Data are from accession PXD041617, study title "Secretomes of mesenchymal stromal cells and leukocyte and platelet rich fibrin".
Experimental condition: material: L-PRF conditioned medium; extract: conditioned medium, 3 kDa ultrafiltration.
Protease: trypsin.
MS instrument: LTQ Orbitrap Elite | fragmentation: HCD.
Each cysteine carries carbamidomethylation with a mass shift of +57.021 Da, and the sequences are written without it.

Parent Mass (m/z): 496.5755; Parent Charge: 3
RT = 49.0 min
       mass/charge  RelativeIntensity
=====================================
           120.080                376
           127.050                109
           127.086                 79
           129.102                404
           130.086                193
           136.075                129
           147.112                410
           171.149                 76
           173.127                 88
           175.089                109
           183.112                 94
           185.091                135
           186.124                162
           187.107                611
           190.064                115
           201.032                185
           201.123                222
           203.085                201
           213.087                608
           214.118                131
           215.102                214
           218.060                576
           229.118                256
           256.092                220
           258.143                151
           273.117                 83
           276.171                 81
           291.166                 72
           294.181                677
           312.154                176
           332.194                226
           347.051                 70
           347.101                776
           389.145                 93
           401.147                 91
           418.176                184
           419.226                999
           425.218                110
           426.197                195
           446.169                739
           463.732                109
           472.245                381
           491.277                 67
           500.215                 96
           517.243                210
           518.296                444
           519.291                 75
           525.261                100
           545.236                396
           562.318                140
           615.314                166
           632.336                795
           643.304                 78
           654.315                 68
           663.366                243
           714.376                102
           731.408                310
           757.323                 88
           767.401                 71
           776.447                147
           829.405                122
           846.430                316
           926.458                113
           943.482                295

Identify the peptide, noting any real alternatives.
1. GCEVVPDVNVSGQK (very strong, 99%)

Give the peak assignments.
129.102 (y1-H2O), 130.086 (y1-NH3), 147.112 (y1), 185.091 (internal PD-CO), 186.124 (internal VN-CO), 187.107 (internal VS), 190.064 (a2), 201.123 (internal EV-CO), 213.087 (internal PD), 214.118 (internal VN), 215.102 (internal DV), 218.060 (b2), 229.118 (internal EV), 258.143 (y2-NH3), 273.117 (internal SGQ), 312.154 (internal VPD), 332.194 (y3), 347.101 (b3), 389.145 (internal CEV), 418.176 (a4), 419.226 (y4), 426.197 (internal PDVN), 446.169 (b4), 463.732 (y9-NH3 2+), 472.245 (y9 2+), 517.243 (a5), 518.296 (y5), 545.236 (b5), 615.314 (y6-NH3), 632.336 (y6), 714.376 (y7-NH3), 731.408 (y7), 757.323 (b7), 829.405 (y8-NH3), 846.430 (y8), 926.458 (y9-NH3), 943.482 (y9)

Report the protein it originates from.
Fermitin family homolog 3 (FERMT3, Q86UX7), residues 406 to 419.